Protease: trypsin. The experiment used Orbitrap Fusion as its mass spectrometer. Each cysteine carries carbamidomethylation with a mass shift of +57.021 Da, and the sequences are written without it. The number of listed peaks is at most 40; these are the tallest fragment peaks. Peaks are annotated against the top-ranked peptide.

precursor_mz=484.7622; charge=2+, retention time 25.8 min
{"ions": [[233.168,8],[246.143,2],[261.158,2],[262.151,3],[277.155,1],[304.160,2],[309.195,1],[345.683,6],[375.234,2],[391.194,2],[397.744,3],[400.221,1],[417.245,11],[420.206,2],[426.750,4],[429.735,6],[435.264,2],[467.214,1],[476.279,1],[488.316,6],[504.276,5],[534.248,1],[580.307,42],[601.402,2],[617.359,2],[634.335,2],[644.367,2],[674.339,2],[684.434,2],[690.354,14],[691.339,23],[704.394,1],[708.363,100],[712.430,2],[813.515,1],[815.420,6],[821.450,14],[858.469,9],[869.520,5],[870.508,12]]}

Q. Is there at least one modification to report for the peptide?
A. No reportable modification.

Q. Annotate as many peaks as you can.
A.
* 304.160 = y2
* 417.245 = y3
* 580.307 = y4
* 708.363 = y5
* 821.450 = y6
* 261.158 = b2
* 400.221 = y3-NH3
* 690.354 = y5-H2O
* 691.339 = y5-NH3
* 345.683 = y5-H2O^2
* 233.168 = a2
* 277.155 = int YI

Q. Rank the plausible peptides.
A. FIQYIER (secure)